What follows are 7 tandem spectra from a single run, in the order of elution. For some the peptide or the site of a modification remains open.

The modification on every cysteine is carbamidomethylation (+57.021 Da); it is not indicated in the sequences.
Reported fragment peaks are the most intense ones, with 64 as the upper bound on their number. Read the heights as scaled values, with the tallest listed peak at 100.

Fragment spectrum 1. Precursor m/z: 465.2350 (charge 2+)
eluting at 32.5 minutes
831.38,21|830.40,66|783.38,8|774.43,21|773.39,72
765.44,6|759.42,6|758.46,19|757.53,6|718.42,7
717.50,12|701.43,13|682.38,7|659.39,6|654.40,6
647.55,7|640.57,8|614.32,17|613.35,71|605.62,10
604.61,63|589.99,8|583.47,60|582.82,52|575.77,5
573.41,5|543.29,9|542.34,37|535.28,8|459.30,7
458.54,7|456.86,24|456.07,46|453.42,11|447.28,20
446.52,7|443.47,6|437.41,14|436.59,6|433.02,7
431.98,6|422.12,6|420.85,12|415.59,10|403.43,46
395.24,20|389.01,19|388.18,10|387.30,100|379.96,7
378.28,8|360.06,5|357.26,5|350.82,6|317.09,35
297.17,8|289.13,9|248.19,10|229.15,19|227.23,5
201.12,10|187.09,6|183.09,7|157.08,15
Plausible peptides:
1. VGCAFFTK: 0.99
Assignments: y6++ 387.30, y6+ 773.39, y5+ 613.35, y7+ 830.40, precursor-H2O++ 456.07, y4+ 542.34, b3+ 317.09, y7+ M+1 831.38, y6+ M+1 774.43, y3+ 395.24, y5+ M+1 614.32, b2+ 157.08, b4+ 388.18, y2+ 248.19, a3+ 289.13, y4+ M+1 543.29, y3-NH3+ or y6-H2O++ 378.28, b5+ 535.28, b7+ 783.38, b6+ 682.38, b7-H2O+ 765.44, a6+ 654.40

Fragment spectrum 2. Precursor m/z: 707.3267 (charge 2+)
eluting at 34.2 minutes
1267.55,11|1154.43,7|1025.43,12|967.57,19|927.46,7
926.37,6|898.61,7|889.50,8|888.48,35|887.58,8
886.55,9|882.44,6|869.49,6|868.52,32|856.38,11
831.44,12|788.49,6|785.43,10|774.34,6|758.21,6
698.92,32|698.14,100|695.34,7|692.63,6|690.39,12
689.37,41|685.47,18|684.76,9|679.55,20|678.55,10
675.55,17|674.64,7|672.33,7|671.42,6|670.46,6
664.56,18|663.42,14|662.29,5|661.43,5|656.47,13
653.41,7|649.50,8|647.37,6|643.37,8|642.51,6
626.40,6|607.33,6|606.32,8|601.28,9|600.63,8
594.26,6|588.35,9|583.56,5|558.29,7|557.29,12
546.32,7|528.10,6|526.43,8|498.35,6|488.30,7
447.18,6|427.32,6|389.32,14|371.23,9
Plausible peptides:
1. SDDEVDD[Dehydrated]PAVELK: 0.50
2. SDDEVD[Dehydrated]DPAVELK: 0.35
Same sequence; the site is what is uncertain.
Assignments under the best match: precursor-H2O++ 698.14, y8+ 868.52, y9+ 967.57, y3+ 389.32, y6+ 656.47, b10+ 1025.43, b12+ 1267.55, y3-H2O+ 371.23, b6-H2O+ 643.37, y11++ 606.32, b11+ 1154.43, y4+ 488.30, b5+ 546.32, b4+ 447.18, y8+ M+1 869.49, b7+ 758.21, b9+ 926.37, b6+ 661.43

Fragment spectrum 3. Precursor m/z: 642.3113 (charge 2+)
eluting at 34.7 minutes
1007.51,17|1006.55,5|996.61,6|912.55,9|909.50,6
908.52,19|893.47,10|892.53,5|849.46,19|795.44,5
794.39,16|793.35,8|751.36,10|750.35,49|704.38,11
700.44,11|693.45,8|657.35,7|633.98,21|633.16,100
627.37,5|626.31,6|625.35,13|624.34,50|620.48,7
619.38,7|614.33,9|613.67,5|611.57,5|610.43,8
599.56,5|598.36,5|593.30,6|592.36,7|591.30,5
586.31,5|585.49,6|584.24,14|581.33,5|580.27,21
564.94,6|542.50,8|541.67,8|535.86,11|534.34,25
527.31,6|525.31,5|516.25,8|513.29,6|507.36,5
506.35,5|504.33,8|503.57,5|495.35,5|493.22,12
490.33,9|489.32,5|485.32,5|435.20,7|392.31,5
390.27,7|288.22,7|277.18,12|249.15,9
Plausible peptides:
1. TDAFVGLSTCGR: 0.99
Assignments: precursor-H2O++ 633.16, y7+ 750.35, b5+ 534.34, y5+ 580.27, y8+ 849.46, y4+ 493.22, b7+ 704.38, y7+ M+1 751.36, b5-H2O+ 516.25, y6+ 693.45, b4+ 435.20, b3+ 288.22, y9+ 996.61, y3+ 392.31, b9+ 892.53, b6+ 591.30, y5+ M+1 581.33, a5+ 506.35

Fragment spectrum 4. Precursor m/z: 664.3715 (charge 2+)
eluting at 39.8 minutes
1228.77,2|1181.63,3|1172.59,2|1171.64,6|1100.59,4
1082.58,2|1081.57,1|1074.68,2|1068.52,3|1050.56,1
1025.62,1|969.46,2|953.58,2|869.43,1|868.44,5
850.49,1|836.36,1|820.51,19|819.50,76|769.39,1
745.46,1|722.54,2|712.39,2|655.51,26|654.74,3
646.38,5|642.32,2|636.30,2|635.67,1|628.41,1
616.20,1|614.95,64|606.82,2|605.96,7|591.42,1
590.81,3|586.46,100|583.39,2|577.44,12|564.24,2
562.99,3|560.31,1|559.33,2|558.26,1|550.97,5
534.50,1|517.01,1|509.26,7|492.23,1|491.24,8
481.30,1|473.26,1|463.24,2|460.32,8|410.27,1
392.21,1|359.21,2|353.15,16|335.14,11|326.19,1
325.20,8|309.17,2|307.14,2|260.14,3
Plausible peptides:
1. VGPD[Dehydrated]GTPYVTVLK: 0.60
2. VGPDGT[Dehydrated]PYVTVLK: 0.30
Same sequence; the site is what is uncertain.
Assignments under the best match: y11++ 586.46, y7+ 819.50, y12++ 614.95, precursor-H2O++ 655.51, y7+ M+1 820.51, y6-H2O++ or y6-NH3++ 353.15, y11-H2O++ 577.44, y4+ 460.32, b6-H2O+ 491.24, y12-H2O++ 605.96, b6+ 509.26, y11+ 1171.64, b9+ 868.44, b12+ 1181.63, b11+ 1068.52, y2+ 260.14, y12+ 1228.77, y10+ 1074.68, y6+ 722.54, y11+ M+1 1172.59, b9+ M+1 869.43, b6-H2O+ M+1 492.23

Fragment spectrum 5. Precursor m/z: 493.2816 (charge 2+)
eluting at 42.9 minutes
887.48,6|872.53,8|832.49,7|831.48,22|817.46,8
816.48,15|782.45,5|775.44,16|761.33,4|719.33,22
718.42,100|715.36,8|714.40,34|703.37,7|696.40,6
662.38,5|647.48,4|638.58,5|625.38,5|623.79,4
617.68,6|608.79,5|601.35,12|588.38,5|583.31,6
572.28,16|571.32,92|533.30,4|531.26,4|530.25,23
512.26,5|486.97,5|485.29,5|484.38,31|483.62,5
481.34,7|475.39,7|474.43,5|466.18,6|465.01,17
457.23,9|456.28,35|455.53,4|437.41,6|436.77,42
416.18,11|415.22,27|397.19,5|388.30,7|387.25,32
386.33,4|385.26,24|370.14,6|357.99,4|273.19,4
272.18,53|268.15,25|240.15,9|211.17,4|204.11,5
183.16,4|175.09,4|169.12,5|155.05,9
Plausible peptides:
1. GPLFDALPR: 0.99
Assignments: y6+ 718.42, y5+ 571.32, y2+ 272.18, y4+ 456.28, b7+ 714.40, precursor-H2O++ 484.38, b4+ 415.22, b3+ 268.15, y3+ 385.26, b5+ 530.25, y7+ 831.48, y6+ M+1 719.33, y8++ 465.01, y5+ M+1 572.28, b6+ 601.35, a3+ 240.15, b2+ 155.05, y4+ M+1 457.23, b7+ M+1 715.36, y7+ M+1 832.49, b6-H2O+ 583.31, b7-H2O+ 696.40, b5-H2O+ 512.26, b4-H2O+ 397.19, b5+ M+1 531.26, y1+ 175.09, y3+ M+1 386.33

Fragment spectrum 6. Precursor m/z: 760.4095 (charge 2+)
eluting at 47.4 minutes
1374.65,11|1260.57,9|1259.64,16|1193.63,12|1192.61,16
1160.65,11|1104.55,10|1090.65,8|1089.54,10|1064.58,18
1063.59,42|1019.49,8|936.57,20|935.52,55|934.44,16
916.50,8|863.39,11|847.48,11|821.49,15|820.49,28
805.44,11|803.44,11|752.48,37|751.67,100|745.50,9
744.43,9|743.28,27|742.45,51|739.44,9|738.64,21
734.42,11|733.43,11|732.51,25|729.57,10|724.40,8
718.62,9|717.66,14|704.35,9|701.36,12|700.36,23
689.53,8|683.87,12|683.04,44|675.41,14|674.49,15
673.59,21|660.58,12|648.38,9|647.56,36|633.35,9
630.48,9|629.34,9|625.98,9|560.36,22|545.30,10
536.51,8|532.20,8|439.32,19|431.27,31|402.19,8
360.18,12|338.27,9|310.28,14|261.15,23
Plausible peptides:
1. [Acetyl]-IATEKDFLEAVNK: 0.85
Assignments: precursor-H2O++ 751.67, y8+ 935.52, y12++ 683.04, y9+ 1063.59, y11++ 647.56, y4+ 431.27, y7+ 820.49, b6+ 700.36, y2+ 261.15, y5+ 560.36, y8+ M+1 936.57, b4-H2O+ 439.32, y9+ M+1 1064.58, b11+ 1259.64, y10+ 1192.61, y7+ M+1 821.49, b3-H2O+ 310.28, y10+ M+1 1193.63, y3+ 360.18, b6+ M+1 701.36, b10+ 1160.65, y7-NH3+ 803.44, b7+ 847.48, b9++ 545.30, b9+ 1089.54, b11+ M+1 1260.57, b11++ 630.48, b9-H2O++ 536.51, b9+ M+1 1090.65

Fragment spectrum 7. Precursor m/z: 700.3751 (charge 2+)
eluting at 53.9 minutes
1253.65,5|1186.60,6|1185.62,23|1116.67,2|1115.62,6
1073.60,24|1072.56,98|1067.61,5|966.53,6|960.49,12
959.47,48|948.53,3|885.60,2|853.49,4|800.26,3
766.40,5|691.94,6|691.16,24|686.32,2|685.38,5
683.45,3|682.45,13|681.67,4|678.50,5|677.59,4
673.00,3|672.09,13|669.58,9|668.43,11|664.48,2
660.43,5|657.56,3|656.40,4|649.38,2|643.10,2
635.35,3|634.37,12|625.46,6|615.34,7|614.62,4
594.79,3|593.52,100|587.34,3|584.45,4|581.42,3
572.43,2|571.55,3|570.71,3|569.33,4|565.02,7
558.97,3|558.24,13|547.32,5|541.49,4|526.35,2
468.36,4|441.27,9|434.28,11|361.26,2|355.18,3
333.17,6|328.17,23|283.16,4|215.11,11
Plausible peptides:
1. DVILD[Dehydrated]DLSLTGEK: 0.45
2. DVILDD[Dehydrated]LSLTGEK: 0.45
Same sequence; the site is what is uncertain.
Assignments under the best match: y11++ 593.52, y10+ 1072.56, y9+ 959.47, precursor-H2O++ 691.16, y10+ M+1 1073.60, b3+ 328.17, y11+ 1185.62, y9+ M+1 960.49, y6+ 634.37, y4+ 434.28, b2+ 215.11, b4+ 441.27, y11+ M+1 1186.60, b9+ 966.53, y3+ 333.17, b10+ 1067.61, b7+ 766.40, y5+ 547.32, b12+ 1253.65, b8+ 853.49, b9-H2O+ 948.53

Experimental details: Recorded for this sample: run type: standard; material: synthetic tryptic peptide pool. Fragment spectra were generated by CID and measured on Orbitrap Fusion ETD. Fragments were measured at unit resolution, so match them within 0.5 m/z. The sample consists of synthetic peptides.